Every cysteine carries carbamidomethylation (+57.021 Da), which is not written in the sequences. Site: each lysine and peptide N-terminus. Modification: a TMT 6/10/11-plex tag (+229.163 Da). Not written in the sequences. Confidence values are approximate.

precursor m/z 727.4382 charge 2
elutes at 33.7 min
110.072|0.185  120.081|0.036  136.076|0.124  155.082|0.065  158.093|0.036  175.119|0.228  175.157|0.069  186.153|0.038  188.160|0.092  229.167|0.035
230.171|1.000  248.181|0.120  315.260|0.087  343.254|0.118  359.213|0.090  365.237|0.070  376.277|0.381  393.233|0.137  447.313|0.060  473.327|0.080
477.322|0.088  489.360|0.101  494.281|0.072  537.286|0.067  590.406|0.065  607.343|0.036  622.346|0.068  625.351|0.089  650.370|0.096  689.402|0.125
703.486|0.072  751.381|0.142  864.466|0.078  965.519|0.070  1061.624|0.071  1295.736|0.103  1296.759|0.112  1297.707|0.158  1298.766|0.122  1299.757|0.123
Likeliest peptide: YTQELTLK [very strong, 99%]
Formula: C61[13C]8H114N12[15N]2O19 | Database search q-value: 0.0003 | Source protein: Integrin alpha-6 (ITGA6, P23229) | Residues: 587-594 | Taxon: Homo sapiens | Precursor neutral mass: 1452.862 Da
Ion assignments:
110.072|0.185 [?]  120.081|0.036 [?]  136.076|0.124 [Imm-Y]  155.082|0.065 [?]  158.093|0.036 [?]  175.119|0.228 [?]  175.157|0.069 [?]  186.153|0.038 [?]  188.160|0.092 [?]  229.167|0.035 [?]
230.171|1.000 [intact tag]  248.181|0.120 [?]  315.260|0.087 [?]  343.254|0.118 [?]  359.213|0.090 [?]  365.237|0.070 [a1]  376.277|0.381 [y1]  393.233|0.137 [b1]  447.313|0.060 [?]  473.327|0.080 [?]
477.322|0.088 [?]  489.360|0.101 [y2]  494.281|0.072 [b2]  537.286|0.067 [?]  590.406|0.065 [y3]  607.343|0.036 [?]  622.346|0.068 [b3]  625.351|0.089 [?]  650.370|0.096 [?]  689.402|0.125 [?]
703.486|0.072 [y4]  751.381|0.142 [b4]  864.466|0.078 [b5]  965.519|0.070 [b6]  1061.624|0.071 [?]  1295.736|0.103 [?]  1296.759|0.112 [?]  1297.707|0.158 [?]  1298.766|0.122 [?]  1299.757|0.123 [?]

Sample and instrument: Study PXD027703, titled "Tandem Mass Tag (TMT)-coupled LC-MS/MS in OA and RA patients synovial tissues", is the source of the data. Source species: Homo sapiens. Sample conditions: run type: fraction series; material: synovial tissue; mixed groups: rheumatoid arthritis pools and osteoarthritis pools; extract: high pH reversed-phase peptide fraction. The protease used was trypsin. MS/MS on Q Exactive, fragmentation by HCD.